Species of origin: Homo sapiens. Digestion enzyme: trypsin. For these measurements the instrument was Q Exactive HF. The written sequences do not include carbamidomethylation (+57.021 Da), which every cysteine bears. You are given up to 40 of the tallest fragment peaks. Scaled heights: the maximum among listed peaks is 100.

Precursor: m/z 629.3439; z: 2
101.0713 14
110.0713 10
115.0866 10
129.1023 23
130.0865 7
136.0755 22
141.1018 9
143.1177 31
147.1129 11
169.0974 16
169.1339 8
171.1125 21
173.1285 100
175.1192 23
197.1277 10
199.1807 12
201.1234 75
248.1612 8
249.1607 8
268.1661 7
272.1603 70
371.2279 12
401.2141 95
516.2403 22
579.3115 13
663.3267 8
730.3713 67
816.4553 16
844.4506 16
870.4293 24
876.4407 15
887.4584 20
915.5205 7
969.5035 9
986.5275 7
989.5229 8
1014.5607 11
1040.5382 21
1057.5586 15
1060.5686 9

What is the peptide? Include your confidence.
{"TVAVR(cit)TLDPER": 0.90}

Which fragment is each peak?
143.1177 is internal VA-CO, 171.1125 is internal VA, 173.1285 is a2, 175.1192 is y1, 201.1234 is b2, 272.1603 is b3, 371.2279 is b4, 401.2141 is y3, 516.2403 is y4, 730.3713 is y6, 870.4293 is y7-NH3, 887.4584 is y7, 969.5035 is y8-NH3, 986.5275 is y8, 1040.5382 is y9-NH3, 1057.5586 is y9

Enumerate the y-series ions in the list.
y1, y3, y4, y6, y7, y8 and y9.

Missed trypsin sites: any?
Missed sites: 0.

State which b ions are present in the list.
b2, b3 and b4.